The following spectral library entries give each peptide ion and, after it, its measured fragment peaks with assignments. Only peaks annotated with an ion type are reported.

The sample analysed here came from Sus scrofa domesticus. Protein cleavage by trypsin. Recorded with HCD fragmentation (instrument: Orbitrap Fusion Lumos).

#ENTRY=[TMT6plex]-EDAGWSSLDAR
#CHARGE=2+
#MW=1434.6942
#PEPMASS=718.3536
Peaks
MZ 1190.5510 INT 9 "b9"
MZ 1077.4941 INT 5 "y10"
MZ 962.4637 INT 19 "y9"
MZ 944.4357 INT 7 "b7-H2O"
MZ 891.4301 INT 4 "y8"
MZ 875.4092 INT 6 "b6"
MZ 857.3976 INT 6 "b6-H2O"
MZ 847.4152 INT 4 "a6"
MZ 788.3774 INT 11 "b5"
MZ 760.3820 INT 19 "a5"
MZ 602.2987 INT 27 "b4"
MZ 545.2769 INT 11 "b3"
MZ 517.2817 INT 4 "a3"
MZ 474.2396 INT 31 "b2"
MZ 359.2125 INT 13 "b1"
MZ 344.1559 INT 4 "y3-NH3"
MZ 331.2176 INT 14 "a1"
MZ 246.1556 INT 99 "y2"
MZ 230.1698 INT 100 "intact tag"
MZ 229.1292 INT 10 "y2-NH3"
MZ 201.1231 INT 3 "int(SL)"
MZ 175.1186 INT 49 "y1"
MZ 173.1280 INT 3 "int(SL-CO)"
MZ 159.0914 INT 13 "imm. W"
MZ 158.0921 INT 15 "y1-NH3"
END
Estimated confidence: confident, 99%

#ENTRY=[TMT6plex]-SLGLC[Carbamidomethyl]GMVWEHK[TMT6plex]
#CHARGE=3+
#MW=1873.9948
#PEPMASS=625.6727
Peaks
MZ 1047.5511 INT 13 "b8"
MZ 1019.5572 INT 8 "a8"
MZ 948.4824 INT 46 "b7"
MZ 927.5258 INT 8 "y5"
MZ 920.4879 INT 27 "a7"
MZ 828.4581 INT 23 "y4"
MZ 817.4427 INT 95 "b6"
MZ 789.4485 INT 6 "a6"
MZ 760.4208 INT 27 "b5"
MZ 732.4262 INT 9 "a5"
MZ 642.3760 INT 25 "y3"
MZ 600.3911 INT 37 "b4"
MZ 572.3962 INT 13 "a4"
MZ 513.3343 INT 83 "y2"
MZ 495.3234 INT 4 "y2-H2O"
MZ 487.3073 INT 62 "b3"
MZ 430.2859 INT 19 "b2"
MZ 406.2182 INT 12 "y4-NH3++"
MZ 402.2912 INT 8 "a2"
MZ 376.2755 INT 100 "y1"
MZ 349.0995 INT 5 "int(C[Carbamidomethyl]GM)"
MZ 317.2020 INT 14 "b1"
MZ 312.6868 INT 9 "y3-H2O++"
MZ 289.2061 INT 5 "a1"
MZ 267.1083 INT 5 "int(EH)"
MZ 257.1706 INT 45 "y2++"
MZ 249.0976 INT 6 "int(EH-H2O)"
MZ 230.1697 INT 77 "intact tag"
MZ 159.0914 INT 37 "imm. W"
MZ 133.0428 INT 6 "imm. C(cam)"
MZ 110.0711 INT 23 "imm. H"
END
Estimated confidence: confident, 99%

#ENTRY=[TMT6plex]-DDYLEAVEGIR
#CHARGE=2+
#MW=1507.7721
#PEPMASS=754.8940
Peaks
MZ 1221.5818 INT 7 "b9"
MZ 1049.5615 INT 53 "y9"
MZ 1035.5189 INT 16 "b7"
MZ 936.4506 INT 62 "b6"
MZ 908.4561 INT 7 "a6"
MZ 886.4990 INT 10 "y8"
MZ 865.4138 INT 84 "b5"
MZ 837.4183 INT 13 "a5"
MZ 773.4141 INT 13 "y7"
MZ 736.3715 INT 45 "b4"
MZ 708.3770 INT 12 "a4"
MZ 644.3721 INT 34 "y6"
MZ 623.2876 INT 54 "b3"
MZ 595.2926 INT 10 "a3"
MZ 573.3359 INT 6 "y5"
MZ 521.2247 INT 5 "int(DYLE)"
MZ 474.2668 INT 8 "y4"
MZ 460.2244 INT 75 "b2"
MZ 457.2403 INT 6 "y4-NH3"
MZ 345.2243 INT 53 "y3"
MZ 345.1972 INT 26 "b1"
MZ 328.1977 INT 11 "y3-NH3"
MZ 314.1708 INT 7 "int(LEA)"
MZ 300.1551 INT 7 "int(EAV)"
MZ 288.2027 INT 21 "y2"
MZ 286.1397 INT 5 "int(VEG)"
MZ 279.0974 INT 7 "int(DY)"
MZ 271.1761 INT 8 "y2-NH3"
MZ 243.1336 INT 5 "int(LE)"
MZ 230.1699 INT 100 "intact tag"
MZ 229.1180 INT 5 "int(VE)"
MZ 201.1230 INT 5 "int(VE-CO)"
MZ 187.0711 INT 5 "int(EG)"
MZ 175.1187 INT 72 "y1"
MZ 171.1126 INT 7 "int(AV)"
MZ 158.0922 INT 20 "y1-NH3"
MZ 143.1177 INT 18 "int(AV-CO)"
MZ 136.0756 INT 18 "imm. Y"
END
Estimated confidence: confident, 99%

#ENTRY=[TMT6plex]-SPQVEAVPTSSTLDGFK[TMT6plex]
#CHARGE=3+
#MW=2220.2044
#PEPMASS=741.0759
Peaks
MZ 1281.6880 INT 11 "y10"
MZ 1263.6790 INT 3 "y10-H2O"
MZ 1184.6351 INT 4 "y9"
MZ 1083.5878 INT 9 "y8"
MZ 996.5562 INT 6 "y7"
MZ 940.5294 INT 41 "b7"
MZ 912.5346 INT 10 "a7"
MZ 909.5238 INT 8 "y6"
MZ 841.4613 INT 100 "b6"
MZ 840.4596 INT 4 "y14++"
MZ 813.4663 INT 14 "a6"
MZ 808.4762 INT 20 "y5"
MZ 770.4241 INT 87 "b5"
MZ 695.3922 INT 41 "y4"
MZ 641.3820 INT 42 "b4"
MZ 613.3868 INT 15 "a4"
MZ 580.3655 INT 66 "y3"
MZ 542.3135 INT 73 "b3"
MZ 525.2662 INT 4 "int(PQVEA)"
MZ 523.3442 INT 13 "y2"
MZ 514.3185 INT 9 "a3"
MZ 454.2293 INT 5 "int(PQVE)"
MZ 376.2756 INT 38 "y1"
MZ 325.1865 INT 4 "int(PQV)"
MZ 317.2019 INT 19 "b1"
MZ 289.2068 INT 4 "a1"
MZ 286.1392 INT 6 "int(PTS)"
MZ 268.1287 INT 15 "int(PTS-H2O)"
MZ 230.1697 INT 40 "intact tag"
MZ 229.1178 INT 7 "int(VE)"
MZ 226.1182 INT 7 "int(PQ)"
MZ 199.1073 INT 9 "int(PT)"
MZ 181.0968 INT 9 "int(PT-H2O)"
MZ 171.1124 INT 12 "int(AV)"
END
Estimated confidence: confident, 99%

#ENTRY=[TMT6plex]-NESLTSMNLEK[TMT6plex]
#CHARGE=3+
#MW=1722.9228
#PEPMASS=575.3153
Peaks
MZ 1106.5319 INT 9 "b8"
MZ 992.4951 INT 5 "b7"
MZ 933.4895 INT 5 "y6-NH3"
MZ 861.4501 INT 32 "b6"
MZ 846.4556 INT 5 "y5-NH3"
MZ 843.4399 INT 40 "b6-H2O"
MZ 833.4549 INT 6 "a6"
MZ 774.4186 INT 31 "b5"
MZ 756.4080 INT 34 "b5-H2O"
MZ 746.4230 INT 6 "a5"
MZ 732.4442 INT 26 "y4"
MZ 715.4181 INT 16 "y4-NH3"
MZ 673.3710 INT 47 "b4"
MZ 655.3603 INT 7 "b4-H2O"
MZ 645.3763 INT 20 "a4"
MZ 618.4017 INT 33 "y3"
MZ 560.2873 INT 94 "b3"
MZ 542.2766 INT 25 "b3-H2O"
MZ 532.2923 INT 9 "a3"
MZ 505.3180 INT 86 "y2"
MZ 487.3073 INT 20 "y2-H2O"
MZ 473.2555 INT 38 "b2"
MZ 445.2603 INT 9 "a2"
MZ 376.2754 INT 100 "y1"
MZ 344.2129 INT 13 "b1"
MZ 333.1223 INT 4 "int(SMN)"
MZ 246.0900 INT 5 "int(MN)"
MZ 230.1696 INT 78 "intact tag"
END
Estimated confidence: confident, 99%